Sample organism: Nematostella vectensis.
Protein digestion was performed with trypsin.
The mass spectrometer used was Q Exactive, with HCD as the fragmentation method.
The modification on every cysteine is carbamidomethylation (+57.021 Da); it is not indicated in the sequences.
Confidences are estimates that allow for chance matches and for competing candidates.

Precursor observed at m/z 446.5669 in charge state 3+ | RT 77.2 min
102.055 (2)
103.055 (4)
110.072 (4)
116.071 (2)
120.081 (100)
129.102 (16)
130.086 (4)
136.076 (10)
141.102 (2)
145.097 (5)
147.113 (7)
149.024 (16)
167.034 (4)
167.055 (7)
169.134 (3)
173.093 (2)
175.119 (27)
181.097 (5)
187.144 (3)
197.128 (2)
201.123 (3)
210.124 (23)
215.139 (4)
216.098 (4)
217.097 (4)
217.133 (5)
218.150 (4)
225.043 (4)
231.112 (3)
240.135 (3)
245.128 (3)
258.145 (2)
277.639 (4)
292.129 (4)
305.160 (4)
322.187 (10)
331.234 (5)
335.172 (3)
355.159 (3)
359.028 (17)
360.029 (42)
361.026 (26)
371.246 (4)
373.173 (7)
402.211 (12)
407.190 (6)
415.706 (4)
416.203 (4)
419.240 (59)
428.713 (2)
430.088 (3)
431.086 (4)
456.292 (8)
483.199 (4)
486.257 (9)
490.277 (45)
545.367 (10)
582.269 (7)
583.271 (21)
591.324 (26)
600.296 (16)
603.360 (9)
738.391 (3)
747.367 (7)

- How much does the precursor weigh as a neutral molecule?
  Mass (neutral) 1336.679 Da, computed as (m/z − 1.00728) × 3.

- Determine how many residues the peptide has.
  Peptide length = 11 residues.

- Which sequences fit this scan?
  KEDLNFTAPFR
Match confidence: 0.99
Next best: none close

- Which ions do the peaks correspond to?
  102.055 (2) immonium E
103.055 (4) ?
110.072 (4) ?
116.071 (2) ?
120.081 (100) immonium F
129.102 (16) ?
130.086 (4) ?
136.076 (10) ?
141.102 (2) ?
145.097 (5) internal TA-CO
147.113 (7) ?
149.024 (16) ?
167.034 (4) ?
167.055 (7) ?
169.134 (3) ?
173.093 (2) internal TA
175.119 (27) y1
181.097 (5) ?
187.144 (3) ?
197.128 (2) ?
201.123 (3) ?
210.124 (23) y3++
215.139 (4) ?
216.098 (4) ?
217.097 (4) ?
217.133 (5) internal PF-CO
218.150 (4) ?
225.043 (4) ?
231.112 (3) ?
240.135 (3) b2-H2O
245.128 (3) internal PF
258.145 (2) b2
277.639 (4) ?
292.129 (4) ?
305.160 (4) y2-NH3
322.187 (10) y2
331.234 (5) ?
335.172 (3) ?
355.159 (3) b3-H2O
359.028 (17) ?
360.029 (42) ?
361.026 (26) ?
371.246 (4) ?
373.173 (7) b3
402.211 (12) y3-NH3
407.190 (6) ?
415.706 (4) b7-H2O++
416.203 (4) ?
419.240 (59) y3
428.713 (2) ?
430.088 (3) ?
431.086 (4) ?
456.292 (8) ?
483.199 (4) ?
486.257 (9) b4
490.277 (45) y4
545.367 (10) ?
582.269 (7) ?
583.271 (21) b5-NH3
591.324 (26) y5
600.296 (16) b5
603.360 (9) ?
738.391 (3) y6
747.367 (7) b6

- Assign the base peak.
  m/z 120.081 is identified as immonium F, representing the immonium ion of phenylalanine.

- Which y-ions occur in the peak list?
  y1, y2, y3, y4, y5 and y6.

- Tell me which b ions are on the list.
  b2, b3, b4, b5 and b6.